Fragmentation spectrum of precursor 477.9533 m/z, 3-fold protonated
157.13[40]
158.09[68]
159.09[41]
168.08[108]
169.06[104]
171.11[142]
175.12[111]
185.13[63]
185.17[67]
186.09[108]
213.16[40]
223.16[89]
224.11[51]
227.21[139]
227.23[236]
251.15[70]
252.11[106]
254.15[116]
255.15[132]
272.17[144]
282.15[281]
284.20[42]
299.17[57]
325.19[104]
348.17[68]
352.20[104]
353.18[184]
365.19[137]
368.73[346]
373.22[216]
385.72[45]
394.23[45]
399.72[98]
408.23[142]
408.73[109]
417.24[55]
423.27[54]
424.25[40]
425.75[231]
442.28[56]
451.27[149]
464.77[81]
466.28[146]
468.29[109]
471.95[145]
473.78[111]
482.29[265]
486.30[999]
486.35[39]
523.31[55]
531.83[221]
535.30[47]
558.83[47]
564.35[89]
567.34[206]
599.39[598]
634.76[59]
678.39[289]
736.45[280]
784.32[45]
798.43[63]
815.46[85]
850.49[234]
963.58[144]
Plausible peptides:
1. QGLAVLNHILTPR - 99%
Elemental formula: C64H110N20O17 | Calculated mass: 1430.8358 Da | Mass error: +1.6 ppm | Intensity explained: 84% | Bond coverage: 11 of 12 | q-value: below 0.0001 | Species: Danio rerio | Measured neutral mass: 1430.838 Da | Stretches of unproven order: Q1-G2
Ion assignments: 157.13 (int LA-28), 158.09 (a2), 168.08 (b2-18), 169.06 (b2-17), 171.11 (int GL), 175.12 (y1), 185.13 (int LA), 185.17 (int VL-28), 186.09 (b2), 213.16 (int VL), 223.16 (int HI-28), 224.11 (int NH-28), 251.15 (int HI), 252.11 (int NH), 255.15 (y2-17), 272.17 (y2), 282.15 (b3-17), 284.20 (int LAV), 299.17 (b3), 352.20 (b4-18), 353.18 (b4-17), 365.19 (int LNH), 368.73 (y6^2), 373.22 (y3), 408.23 (b8-18^2), 408.73 (b8-17^2), 417.24 (b8^2), 425.75 (y7^2), 451.27 (b5-18), 464.77 (b9-18^2), 468.29 (y4-18), 471.95 (precursor-18^3), 473.78 (b9^2), 482.29 (y8^2), 486.30 (y4), 523.31 (y9-17^2), 531.83 (y9^2), 558.83 (y10-17^2), 564.35 (b6-18), 567.34 (y10^2), 599.39 (y5), 678.39 (b7-18), 736.45 (y6), 815.46 (b8-18), 850.49 (y7), 963.58 (y8)

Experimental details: Biological source: Danio rerio. The study asks how the germline-specific cap-binding protein eIF4E1b stores and represses maternal mRNAs in zebrafish. Interaction partners were identified by anti-GFP immunoprecipitation with mass spectrometry from oocytes and embryos expressing GFP-tagged eIF4E1b or eIF4E1c, with wild-type lysates as bead controls. TMT proteomics of embryo stages and proteomics of mutant gonads were also performed. Digestion: trypsin. The experiment used HCD for fragmentation.